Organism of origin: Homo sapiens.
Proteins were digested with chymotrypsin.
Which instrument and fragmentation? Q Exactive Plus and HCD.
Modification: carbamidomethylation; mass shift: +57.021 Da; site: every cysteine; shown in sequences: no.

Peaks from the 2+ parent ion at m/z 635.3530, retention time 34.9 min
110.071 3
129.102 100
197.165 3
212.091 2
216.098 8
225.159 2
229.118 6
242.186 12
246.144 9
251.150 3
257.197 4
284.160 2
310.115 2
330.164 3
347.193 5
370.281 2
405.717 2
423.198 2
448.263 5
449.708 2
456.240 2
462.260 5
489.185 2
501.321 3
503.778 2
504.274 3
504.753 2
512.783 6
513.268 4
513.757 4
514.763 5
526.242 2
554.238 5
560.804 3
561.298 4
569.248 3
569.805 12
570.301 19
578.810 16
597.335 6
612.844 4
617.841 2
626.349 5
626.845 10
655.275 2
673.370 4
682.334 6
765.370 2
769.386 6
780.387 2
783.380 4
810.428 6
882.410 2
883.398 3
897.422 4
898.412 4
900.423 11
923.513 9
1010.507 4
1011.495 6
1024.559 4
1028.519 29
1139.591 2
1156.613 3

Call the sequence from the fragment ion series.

The uncharged mass of the precursor at m/z 635.3530 (2+) is 1268.691 Da.

y ladder, read from the C-terminal end, beginning with water plus a proton (19.018):
y2 246.144: +227.126 = perhaps A + R, or L/I + N, or Q + V (order unknown)
y3 347.193: +101.049 = T
y5 597.335: +250.142 = perhaps H + L/I (order unknown)
y7 769.386: +172.051 = perhaps D + G (order unknown)
y8 900.423: +131.037 = M
y9 1028.519: +128.096 = K
y10 1156.613: +128.094 = K
Difference between MH+ and the last y ion: 113.09 = L/I

We read the b series from the N-terminus, starting from a proton (1.007):
b2 242.186: +241.179 = perhaps K + L/I (order unknown)
b3 370.281: +128.095 = K
b4 501.321: +131.040 = M
b6 673.370: +172.049 = perhaps D + G (order unknown)
b7 810.428: +137.058 = H
b8 923.513: +113.085 = L/I
b9 1024.559: +101.046 = T
What remains between the final b ion and the whole peptide (MH+, less water)? 227.13 = perhaps A + R, or L/I + N, or Q + V (order unknown)

So far the sequence reads LKKM<172.049>HLT<227.126>, with masses in place of the unread parts. L stands for leucine or isoleucine, which have the same mass.

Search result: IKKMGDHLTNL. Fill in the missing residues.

172.049 Da is GD, whose residues add up to 172.048.
227.126 Da is NL, whose residues add up to 227.127.
Calculated mass 1268.691 Da; observed 1268.691 Da.

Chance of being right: 99%
Fragment ions:
| m/z | ion |
|---|---|
| 1028.519 | y9 |
| 570.301 | y10-NH3^2 |
| 578.810 | y10^2 |
| 242.186 | b2 |
| 569.805 | b10^2 |
| 900.423 | y8 |
| 626.845 | precursor-NH3^2 |
| 246.144 | y2 |
| 923.513 | b8 |
| 216.098 | internal TN |
| 810.428 | b7 |
| 229.118 | y2-NH3 |
| 512.783 | b9^2 |
| 1011.495 | y9-NH3 |
| 769.386 | y7 |
| 597.335 | y5 |
| 626.349 | precursor-H2O^2 |
| 347.193 | y3 |
| 462.260 | b8^2 |
| 514.763 | y9^2 |
| 1024.559 | b9 |
| 1010.507 | y9-H2O |
| 673.370 | b6 |
| 257.197 | internal KK |
| 330.164 | y3-NH3 |
| 501.321 | b4 |
| 251.150 | internal HL |
| 110.071 | immonium H |
| 560.804 | b10-H2O^2 |
| 883.398 | y8-NH3 |
| 504.274 | b9-NH3^2 |
| 1156.613 | y10 |
| 503.778 | b9-H2O^2 |
| 405.717 | b7^2 |
| 423.198 | internal GDHL |
| 1139.591 | y10-NH3 |
| 370.281 | b3 |
| 882.410 | y8-H2O |
| 225.159 | b2-NH3 |
| 310.115 | internal GDH |